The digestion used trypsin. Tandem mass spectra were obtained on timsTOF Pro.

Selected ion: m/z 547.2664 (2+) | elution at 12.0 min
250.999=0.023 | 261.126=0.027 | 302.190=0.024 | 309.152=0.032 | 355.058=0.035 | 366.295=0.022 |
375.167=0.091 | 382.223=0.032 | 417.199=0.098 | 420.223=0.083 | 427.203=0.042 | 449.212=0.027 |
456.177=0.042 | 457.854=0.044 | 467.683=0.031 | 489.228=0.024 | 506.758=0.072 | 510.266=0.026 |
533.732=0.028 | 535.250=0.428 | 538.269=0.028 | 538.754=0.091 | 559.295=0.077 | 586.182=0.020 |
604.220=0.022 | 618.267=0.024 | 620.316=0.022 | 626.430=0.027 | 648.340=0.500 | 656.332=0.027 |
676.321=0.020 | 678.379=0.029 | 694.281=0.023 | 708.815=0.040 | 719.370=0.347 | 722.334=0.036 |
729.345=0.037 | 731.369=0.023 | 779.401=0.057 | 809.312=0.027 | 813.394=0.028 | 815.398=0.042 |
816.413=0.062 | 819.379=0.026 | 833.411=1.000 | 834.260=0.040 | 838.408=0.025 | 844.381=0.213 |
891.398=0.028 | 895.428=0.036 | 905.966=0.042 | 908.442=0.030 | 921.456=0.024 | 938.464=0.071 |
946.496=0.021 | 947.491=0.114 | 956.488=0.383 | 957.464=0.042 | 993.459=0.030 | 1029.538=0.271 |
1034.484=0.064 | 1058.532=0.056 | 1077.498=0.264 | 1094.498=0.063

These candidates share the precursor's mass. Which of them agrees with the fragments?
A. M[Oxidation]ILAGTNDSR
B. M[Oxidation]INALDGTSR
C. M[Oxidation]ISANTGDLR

It's B: M[Oxidation]INALDGTSR. Matches (b and y ions) = 3 for A, 9 for B and 3 for C.

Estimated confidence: firm
Explained peaks: 420.22 y4, 535.25 y5, 648.34 y6, 719.37 y7, 833.41 y8, 946.50 y9, 261.13 b2, 375.17 b3, 559.30 b5, 815.40 y8-H2O, 538.27 precursor-H2O^2+, 538.75 precursor-NH3^2+